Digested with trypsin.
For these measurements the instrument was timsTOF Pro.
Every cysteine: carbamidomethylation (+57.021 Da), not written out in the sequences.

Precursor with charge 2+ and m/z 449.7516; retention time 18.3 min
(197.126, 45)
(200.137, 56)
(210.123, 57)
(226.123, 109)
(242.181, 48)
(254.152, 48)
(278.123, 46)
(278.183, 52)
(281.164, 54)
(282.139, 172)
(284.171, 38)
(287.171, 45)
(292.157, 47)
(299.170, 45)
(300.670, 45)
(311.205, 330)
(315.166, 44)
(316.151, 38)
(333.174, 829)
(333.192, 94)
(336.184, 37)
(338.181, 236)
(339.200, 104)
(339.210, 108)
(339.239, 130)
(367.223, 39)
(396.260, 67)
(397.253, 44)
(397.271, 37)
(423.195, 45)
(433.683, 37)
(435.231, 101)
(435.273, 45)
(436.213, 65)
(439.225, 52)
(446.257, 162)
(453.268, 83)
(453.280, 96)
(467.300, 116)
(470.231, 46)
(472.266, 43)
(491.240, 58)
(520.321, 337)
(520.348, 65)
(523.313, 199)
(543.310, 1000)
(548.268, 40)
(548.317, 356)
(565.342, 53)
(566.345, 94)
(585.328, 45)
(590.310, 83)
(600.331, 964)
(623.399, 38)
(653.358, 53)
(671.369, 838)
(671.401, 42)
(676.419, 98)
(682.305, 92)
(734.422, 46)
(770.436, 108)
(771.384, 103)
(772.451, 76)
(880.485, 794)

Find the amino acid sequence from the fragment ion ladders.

Precursor neutral mass is 897.489 Da (m/z 449.7516, charge state 2+).

The y series is read from the C-terminus and starts from water plus a proton (19.018):
y(n) 333.174: +314.156 = a gap (could be K + W, or Q + W, in either order)
y(n) 446.257: +113.083 = L/I
y(n) 543.310: +97.053 = P
y(n) 600.331: +57.021 = G
y(n) 671.369: +71.038 = A
y(n) 770.436: +99.067 = V
From the last y ion up to MH+: 128.06 = Q

Together the steps give QVAGPL(314.156 Da), with each open stretch written as its mass. Leu and Ile weigh the same, so both are written L.

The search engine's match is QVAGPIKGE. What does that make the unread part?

KGE accounts for the 314.156 gap (calc. 314.159).
The peptide's calculated mass is 897.492 Da.

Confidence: 99%
Annotated peaks:
mz,ion
333.174,y3
446.257,y4
543.310,y5
600.331,y6
300.670,y6^2+
671.369,y7
336.184,y7^2+
770.436,y8
299.170,b3
315.166,y3-H2O
316.151,y3-NH3
292.157,y6-NH3^2+
653.358,y7-H2O
210.123,b2-H2O
282.139,b3-NH3
338.181,b4-H2O
435.231,b5-H2O
436.213,b5-NH3
548.317,b6-H2O
339.200,b7-NH3^2+
734.422,b8-NH3
367.223,b8-H2O^2+
200.137,a2
339.239,internal PIK
396.260,internal GPIK